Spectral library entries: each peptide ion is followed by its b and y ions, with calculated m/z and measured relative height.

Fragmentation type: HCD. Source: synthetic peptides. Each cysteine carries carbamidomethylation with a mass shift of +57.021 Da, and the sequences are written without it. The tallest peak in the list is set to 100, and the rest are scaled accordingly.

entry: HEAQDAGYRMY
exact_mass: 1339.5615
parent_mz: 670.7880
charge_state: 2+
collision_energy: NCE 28
mz: [182.081, 267.109, 313.122, 338.146, 436.680, 466.204, 469.223, 502.219, 514.731, 537.737, 580.251, 581.231, 602.259, 632.286, 652.269, 689.308, 709.290, 760.345, 872.353, 875.372, 1003.430, 1074.467, 1203.510]
relInt: [2, 100, 2, 13, 1, 8, 4, 1, 12, 1, 12, 21, 1, 3, 6, 13, 3, 37, 2, 16, 18, 78, 36]
ion: ["y1", "b2", "y2", "b3", "b8++", "b4", "y3", "y8++", "b9++", "y9++", "b10++", "b5", "y10++", "y4", "b6", "y5", "b7", "y6", "b8", "y7", "y8", "y9", "y10"]

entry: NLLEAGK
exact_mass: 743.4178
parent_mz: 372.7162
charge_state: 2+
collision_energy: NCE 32
mz: [147.113, 204.134, 228.134, 259.153, 275.171, 315.695, 341.218, 404.214, 517.298, 630.382]
relInt: [26, 60, 15, 3, 100, 1, 4, 65, 82, 9]
ion: ["y1", "y2", "b2", "y5++", "y3", "y6++", "b3", "y4", "y5", "y6"]

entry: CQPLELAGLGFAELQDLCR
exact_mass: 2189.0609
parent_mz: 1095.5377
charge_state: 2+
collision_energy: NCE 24
mz: [175.119, 289.096, 335.150, 386.149, 448.234, 499.233, 563.261, 628.276, 691.319, 741.360, 804.403, 812.397, 869.419, 933.446, 951.493, 982.503, 1004.483, 1039.524, 1151.551, 1186.593, 1208.573, 1257.630, 1321.657, 1378.678, 1386.672, 1449.715, 1499.756, 1562.800, 1691.842, 1804.926, 1901.979]
relInt: [9, 51, 11, 5, 10, 14, 14, 27, 14, 31, 15, 41, 13, 16, 100, 40, 30, 15, 25, 6, 100, 7, 18, 71, 4, 52, 3, 30, 15, 2, 23]
ion: ["y1", "b2", "y2", "b3", "y3", "b4", "y4", "b5", "y5", "b6", "y6", "b7", "b8", "y7", "y17++", "b9", "y8", "b10", "y9", "b11", "y10", "b12", "y11", "y12", "b13", "y13", "b14", "y14", "y15", "y16", "y17"]

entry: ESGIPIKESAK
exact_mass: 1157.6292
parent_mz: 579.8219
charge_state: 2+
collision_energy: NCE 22
mz: [147.113, 217.082, 274.103, 305.182, 386.732, 387.187, 434.225, 443.274, 471.785, 515.301, 562.320, 675.404, 772.456, 854.462, 885.540, 942.562, 1012.531]
relInt: [6, 3, 17, 5, 12, 23, 2, 1, 7, 13, 7, 1, 100, 3, 1, 4, 5]
ion: ["y1", "b2", "b3", "y3", "y7++", "b4", "y4", "y8++", "y9++", "y10++", "y5", "y6", "y7", "b8", "y8", "y9", "b10"]

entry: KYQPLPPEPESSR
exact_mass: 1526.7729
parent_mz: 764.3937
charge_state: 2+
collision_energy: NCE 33
mz: [175.119, 292.166, 349.183, 401.190, 420.224, 449.717, 506.259, 517.277, 554.785, 575.278, 618.815, 630.361, 704.321, 727.414, 801.374, 898.427, 953.509, 1011.511, 1108.563, 1179.604, 1236.622, 1399.685]
relInt: [3, 6, 5, 1, 26, 26, 1, 2, 1, 19, 2, 18, 2, 1, 12, 89, 1, 9, 100, 1, 6, 7]
ion: ["y1", "b2", "y3", "y7++", "b3", "y8++", "y9++", "b4", "y10++", "y5", "y11++", "b5", "y6", "b6", "y7", "y8", "b8", "y9", "y10", "b10", "y11", "y12"]

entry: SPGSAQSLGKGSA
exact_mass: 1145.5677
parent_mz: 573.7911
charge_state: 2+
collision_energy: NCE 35
mz: [177.087, 185.092, 234.108, 242.114, 310.174, 329.146, 362.203, 400.183, 419.225, 457.241, 485.751, 528.241, 529.267, 530.275, 532.309, 615.273, 619.341, 728.357, 747.400, 785.379, 818.437, 905.469, 913.474, 962.490, 970.495, 1059.543]
relInt: [16, 70, 8, 81, 1, 28, 44, 18, 100, 2, 16, 17, 6, 81, 35, 8, 66, 6, 19, 4, 28, 20, 2, 46, 3, 2]
ion: ["y2", "b2", "y3", "b3", "y7++", "b4", "y4", "b5", "y5", "b10++", "b11++", "b6", "b12++", "y12++", "y6", "b7", "y7", "b8", "y8", "b9", "y9", "y10", "b10", "y11", "b11", "y12"]

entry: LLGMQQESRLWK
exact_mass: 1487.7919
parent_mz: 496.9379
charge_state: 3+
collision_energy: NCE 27
mz: [147.113, 227.175, 284.197, 333.192, 345.208, 409.730, 446.276, 473.759, 522.269, 537.788, 602.377, 603.308, 631.819, 688.361, 818.452, 946.510, 1043.530, 1074.569]
relInt: [3, 8, 1, 2, 2, 1, 1, 1, 1, 7, 1, 4, 100, 29, 2, 4, 1, 1]
ion: ["y1", "b2", "b3", "y2", "y5++", "y6++", "y3", "y7++", "b9++", "y8++", "y4", "y9++", "y10++", "y11++", "y6", "y7", "b9", "y8"]

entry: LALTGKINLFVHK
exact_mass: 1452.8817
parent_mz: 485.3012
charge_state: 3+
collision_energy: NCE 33
mz: [147.113, 185.128, 265.658, 284.172, 298.213, 383.240, 399.260, 435.763, 499.811, 528.322, 530.309, 578.846, 635.388, 643.393, 654.395, 670.906, 757.436, 811.504, 870.520, 924.588, 998.615, 1055.636, 1156.684]
relInt: [23, 97, 1, 65, 5, 20, 2, 2, 17, 46, 24, 100, 80, 13, 1, 60, 45, 5, 52, 1, 5, 18, 10]
ion: ["y1", "b2", "y4++", "y2", "b3", "y3", "b4", "y7++", "y8++", "y9++", "y4", "y10++", "y11++", "y5", "b12++", "y12++", "y6", "b8", "y7", "b9", "y8", "y9", "y10"]

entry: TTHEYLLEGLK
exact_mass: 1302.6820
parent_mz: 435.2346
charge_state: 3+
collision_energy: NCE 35
mz: [147.113, 159.113, 260.197, 317.218, 340.162, 446.261, 469.204, 559.345, 632.267, 672.429, 745.352]
relInt: [100, 6, 15, 49, 12, 67, 49, 65, 39, 11, 19]
ion: ["y1", "y3++", "y2", "y3", "b3", "y4", "b4", "y5", "b5", "y6", "b6"]

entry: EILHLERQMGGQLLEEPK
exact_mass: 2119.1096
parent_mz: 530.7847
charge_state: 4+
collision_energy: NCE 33
mz: [147.113, 187.108, 243.134, 244.166, 308.171, 373.208, 493.277, 502.251, 510.285, 575.805, 604.316, 615.335, 632.827, 664.363, 696.856, 728.419, 753.398]
relInt: [20, 3, 14, 100, 6, 8, 8, 63, 8, 15, 6, 62, 45, 3, 48, 18, 7]
ion: ["y1", "y3++", "b2", "y2", "y5++", "y3", "b4", "y4", "b8++", "b9++", "b10++", "y5", "b11++", "y17+++", "b12++", "y6", "b13++"]

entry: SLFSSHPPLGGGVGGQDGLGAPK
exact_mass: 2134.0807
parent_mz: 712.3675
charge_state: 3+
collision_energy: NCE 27
mz: [147.113, 201.123, 244.166, 315.203, 348.192, 372.224, 393.211, 421.722, 427.214, 435.224, 450.233, 483.756, 485.308, 499.767, 512.267, 540.777, 542.330, 556.788, 569.288, 585.299, 618.822, 647.333, 657.357, 659.315, 675.844, 690.367, 738.894, 756.367, 785.415, 797.386, 807.423, 825.897, 842.437, 850.939, 882.439, 894.455, 899.458, 910.950, 946.469, 966.504, 967.990, 998.527, 1023.526, 1024.532, 1055.548, 1080.547, 1112.569, 1137.569, 1169.591, 1236.637, 1293.659, 1350.680, 1379.728, 1476.781]
relInt: [3, 37, 41, 6, 7, 14, 5, 3, 1, 2, 9, 1, 2, 8, 2, 2, 17, 1, 12, 2, 4, 3, 21, 7, 1, 1, 24, 1, 7, 1, 4, 2, 23, 4, 4, 22, 100, 1, 2, 6, 69, 2, 4, 3, 2, 5, 1, 41, 4, 13, 3, 1, 1, 4]
ion: ["y1", "b2", "y2", "y3", "b3", "y4", "y8++", "y9++", "b8++", "b4", "y10++", "b9++", "y5", "y11++", "b10++", "b11++", "y6", "y13++", "b12++", "y14++", "b13++", "b14++", "y7", "b6", "b15++", "y16++", "y17++", "b7", "y8", "b17++", "y18++", "b18++", "y9", "y19++", "b19++", "y20++", "y10", "b20++", "b21++", "b9", "y21++", "y11", "b10", "y22++", "y12", "b11", "y13", "b12", "y14", "b13", "b14", "b15", "y16", "y17"]

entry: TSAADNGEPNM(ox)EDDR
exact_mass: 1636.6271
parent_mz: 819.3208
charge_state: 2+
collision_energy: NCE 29
mz: [175.119, 189.087, 260.124, 290.146, 446.188, 534.215, 892.346, 1021.389, 1078.411, 1192.453, 1307.480]
relInt: [7, 11, 12, 9, 8, 10, 100, 11, 21, 16, 13]
ion: ["y1", "b2", "b3", "y2", "b5", "y4", "y7", "y8", "y9", "y10", "y11"]